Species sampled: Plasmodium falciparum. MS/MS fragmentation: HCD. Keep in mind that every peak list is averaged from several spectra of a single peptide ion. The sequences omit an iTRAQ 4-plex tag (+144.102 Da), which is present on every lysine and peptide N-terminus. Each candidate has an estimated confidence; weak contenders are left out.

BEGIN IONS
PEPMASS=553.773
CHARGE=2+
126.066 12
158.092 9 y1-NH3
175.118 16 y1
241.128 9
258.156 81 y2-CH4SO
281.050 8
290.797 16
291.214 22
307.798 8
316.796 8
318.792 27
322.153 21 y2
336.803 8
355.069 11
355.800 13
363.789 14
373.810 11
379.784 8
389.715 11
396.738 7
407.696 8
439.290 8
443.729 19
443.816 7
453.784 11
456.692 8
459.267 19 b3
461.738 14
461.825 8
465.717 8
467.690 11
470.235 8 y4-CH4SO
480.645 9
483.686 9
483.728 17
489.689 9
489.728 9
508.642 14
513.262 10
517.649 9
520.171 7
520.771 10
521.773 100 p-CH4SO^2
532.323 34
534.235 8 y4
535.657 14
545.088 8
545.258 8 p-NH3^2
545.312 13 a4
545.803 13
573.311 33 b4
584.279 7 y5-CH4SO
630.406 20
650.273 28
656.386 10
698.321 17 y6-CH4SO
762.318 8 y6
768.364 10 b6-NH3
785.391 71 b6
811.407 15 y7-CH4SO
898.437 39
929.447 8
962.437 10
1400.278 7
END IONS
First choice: SINNPDM[+15.9949]R
Chance of being right: 99%
Mods: oxidation on M7 | Molecular formula: C41[13C]3H75N14[15N]O16S | Bonds covered: 5 of 7 | Order not shown by the fragments: S1-I2, P5-D6